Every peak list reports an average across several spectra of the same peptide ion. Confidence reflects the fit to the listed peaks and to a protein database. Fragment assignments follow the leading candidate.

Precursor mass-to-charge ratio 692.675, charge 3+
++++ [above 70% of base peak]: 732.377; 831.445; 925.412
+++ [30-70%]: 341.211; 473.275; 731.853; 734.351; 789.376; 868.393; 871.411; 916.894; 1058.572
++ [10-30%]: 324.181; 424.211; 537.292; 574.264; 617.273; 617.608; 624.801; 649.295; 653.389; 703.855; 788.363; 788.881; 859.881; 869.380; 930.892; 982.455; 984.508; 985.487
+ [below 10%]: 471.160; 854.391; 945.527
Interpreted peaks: y5 at 473.275, y7 +C[Carbamidomethyl]T at 734.351, y8 +H at 871.411, y11^2 +TYI at 624.801, y16^2 at 868.393, y17^2 +N at 925.412, y17^3 at 617.273, b3 +LIN at 341.211, y8-NH3 at 854.391, y16-NH3^2 at 859.881, y17-NH3^2 at 916.894, y17^3 iso1 at 617.608
Call: LINC[Carbamidomethyl]NGGVTYIHC[Carbamidomethyl]TAGLGR
Confidence: probable, 90%
Backbone bonds with an ion: 6 of 18 | Order not fixed by the main ion series: C4-V8, T9-I11, C13-T14, A15-R19

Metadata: The sample derives from Zea mays. The fragmentation method was CID.